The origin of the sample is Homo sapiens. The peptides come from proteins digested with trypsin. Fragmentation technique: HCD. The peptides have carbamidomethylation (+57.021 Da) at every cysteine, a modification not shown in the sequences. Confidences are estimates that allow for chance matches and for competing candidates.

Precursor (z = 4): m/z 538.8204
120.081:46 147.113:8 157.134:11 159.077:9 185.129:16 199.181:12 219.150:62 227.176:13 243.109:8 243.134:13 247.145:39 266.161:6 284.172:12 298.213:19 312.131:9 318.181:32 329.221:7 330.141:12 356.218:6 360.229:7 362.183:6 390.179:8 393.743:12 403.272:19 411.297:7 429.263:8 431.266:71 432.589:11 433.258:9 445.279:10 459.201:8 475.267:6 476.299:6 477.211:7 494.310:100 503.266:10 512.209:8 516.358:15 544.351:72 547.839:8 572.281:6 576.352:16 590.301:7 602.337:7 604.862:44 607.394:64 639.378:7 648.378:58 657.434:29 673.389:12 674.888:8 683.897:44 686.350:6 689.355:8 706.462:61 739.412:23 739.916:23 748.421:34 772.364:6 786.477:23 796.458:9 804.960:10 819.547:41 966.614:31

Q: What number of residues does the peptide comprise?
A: Its length is 21 residues.

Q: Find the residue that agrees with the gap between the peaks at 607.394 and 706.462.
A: gap=99.068; residue=valine (V); residue mass=99.068

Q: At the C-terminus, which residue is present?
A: K (lysine).

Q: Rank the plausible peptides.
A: {"FVAIIIEASGGGAFLVLPLHK": "99%"}

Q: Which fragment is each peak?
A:
ion	m/z
y(4)	494.310
b(5)	544.351
b(4)	431.266
y(5)	607.394
a(2)	219.150
y(6)	706.462
y(13)(2+)	648.378
F immonium	120.081
y(12)(2+)	604.862
y(14)(2+)	683.897
y(7)	819.547
b(2)	247.145
y(15)(2+)	748.421
b(3)	318.181
y(8)	966.614
b(6)	657.434
y(15)-H2O(2+) M+1	739.916
b(7)	786.477
y(15)-H2O(2+)	739.412
AII internal	298.213
a(4)	403.272
AI internal	185.129
y(11)(2+)	576.352
a(5)	516.358
II internal	227.176
IE internal	243.134
y(2)	284.172
II-CO internal	199.181
y(13)(3+)	432.589
AI-CO internal	157.134
y(16)(2+)	804.960
AS internal	159.077
y(14)-H2O(2+)	674.888
y(10)(2+)	547.839
y(1)	147.113
GGGA internal	243.109
AIII internal	411.297
y(13)-H2O(2+)	639.378
FLV internal	360.229
y(4)-H2O	476.299
y(2)-H2O	266.161
IIE internal	356.218

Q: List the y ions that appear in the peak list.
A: y1, y2, y4, y5, y6, y7, y8, y10, y11, y12, y13, y14, y15 and y16.

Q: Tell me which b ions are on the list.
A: b2, b3, b4, b5, b6 and b7.

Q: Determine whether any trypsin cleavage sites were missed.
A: Zero.